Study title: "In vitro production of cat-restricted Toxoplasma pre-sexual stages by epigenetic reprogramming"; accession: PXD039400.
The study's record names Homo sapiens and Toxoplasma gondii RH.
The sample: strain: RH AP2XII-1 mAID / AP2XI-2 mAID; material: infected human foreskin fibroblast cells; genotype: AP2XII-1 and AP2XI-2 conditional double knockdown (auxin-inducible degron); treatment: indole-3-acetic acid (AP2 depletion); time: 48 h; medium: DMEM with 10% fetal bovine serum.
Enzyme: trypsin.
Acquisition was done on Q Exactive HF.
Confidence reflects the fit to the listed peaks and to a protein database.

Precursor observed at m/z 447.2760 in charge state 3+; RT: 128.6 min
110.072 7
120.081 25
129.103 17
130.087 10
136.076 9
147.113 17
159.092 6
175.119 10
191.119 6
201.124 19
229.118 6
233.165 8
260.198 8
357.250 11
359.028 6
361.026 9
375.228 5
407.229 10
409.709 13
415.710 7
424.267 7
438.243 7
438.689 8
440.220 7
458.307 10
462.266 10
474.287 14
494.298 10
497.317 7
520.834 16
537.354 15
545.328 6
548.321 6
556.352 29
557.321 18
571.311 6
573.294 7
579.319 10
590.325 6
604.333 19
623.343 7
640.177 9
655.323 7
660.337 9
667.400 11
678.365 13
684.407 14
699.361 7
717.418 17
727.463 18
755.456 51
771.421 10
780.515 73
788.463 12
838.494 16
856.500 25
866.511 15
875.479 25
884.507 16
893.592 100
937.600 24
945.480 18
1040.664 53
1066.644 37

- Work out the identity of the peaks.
    147.113 y1 +K
  260.198 y2 +L
  357.250 y3 +P
  780.515 y7
  893.592 y8 +L
  1040.664 y9 +F
  520.834 y9^2
  556.352 y10^2 +A
  229.118 b2 +VE
  129.103 y1-H2O
  130.087 y1-NH3
  201.124 a2
  424.267 internal-LGRP
  120.081 immonium F

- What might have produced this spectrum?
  {"VEAFLGRPLPLK": "very high"}

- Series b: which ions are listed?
  b2.

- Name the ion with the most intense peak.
  The signal at m/z 893.592 corresponds to y8, namely the last 8 residues (LGRPLPLK), charge 1+.